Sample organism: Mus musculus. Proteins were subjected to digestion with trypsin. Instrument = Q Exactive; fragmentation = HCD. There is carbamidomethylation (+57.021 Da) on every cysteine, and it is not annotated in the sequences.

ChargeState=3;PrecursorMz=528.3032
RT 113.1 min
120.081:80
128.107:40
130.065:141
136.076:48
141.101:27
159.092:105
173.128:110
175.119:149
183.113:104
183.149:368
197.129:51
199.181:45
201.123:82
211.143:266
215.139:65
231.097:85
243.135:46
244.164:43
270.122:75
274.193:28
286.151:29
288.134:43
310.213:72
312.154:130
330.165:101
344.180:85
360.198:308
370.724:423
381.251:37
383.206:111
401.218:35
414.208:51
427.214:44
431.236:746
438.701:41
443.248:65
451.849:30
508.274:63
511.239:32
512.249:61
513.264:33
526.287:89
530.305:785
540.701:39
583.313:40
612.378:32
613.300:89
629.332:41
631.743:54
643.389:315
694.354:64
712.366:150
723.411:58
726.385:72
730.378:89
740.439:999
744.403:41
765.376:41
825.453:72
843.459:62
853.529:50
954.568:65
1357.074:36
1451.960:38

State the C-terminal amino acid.
That is arginine (R).

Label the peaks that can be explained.
y1 +R (175.12), y3 +GQ (360.20), y4 +A (431.24), y5 +V (530.31), y6 +L (643.39), y7 +P (740.44), y7 2+ (370.72), y8 +L (853.53), y9 +T (954.57), b2 +VT (201.12), b3 +E (330.17), b4 +I (443.25), b5 +W (629.33), b6 +T (730.38), b7 +L (843.46), y2-NH3 (286.15), y4-NH3 (414.21), y7-NH3 (723.41), b2-H2O (183.11), b3-H2O (312.15), b6-H2O (712.37), b7-H2O (825.45), a2 (173.13), LP-CO internal (183.15), TL-H2O internal (197.13), LP internal (211.14), TL internal (215.14), TE internal (231.10), EI internal (243.14), WT-H2O internal (270.12), WT internal (288.13), PLV internal (310.21), TEI internal (344.18), PLVA internal (381.25), IWT-H2O internal (383.21), IWT internal (401.22), imm(W) (159.09)

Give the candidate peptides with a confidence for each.
VTEIWTLPLVAGQR
Conf.: 99%
Alternative assignments: n/a

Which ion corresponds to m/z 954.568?
The annotation at m/z 954.568 is y9, which stands for the last 9 residues (TLPLVAGQR), charge 1+.

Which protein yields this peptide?
Retinol-binding protein 3 (Rbp3, P49194), residues 818 to 831.

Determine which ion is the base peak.
It is y7 at m/z 740.439: the last 7 residues (PLVAGQR), charge 1+.

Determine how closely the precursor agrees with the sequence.
That is an error of -0.1 ppm, since the calculated m/z is 528.3032.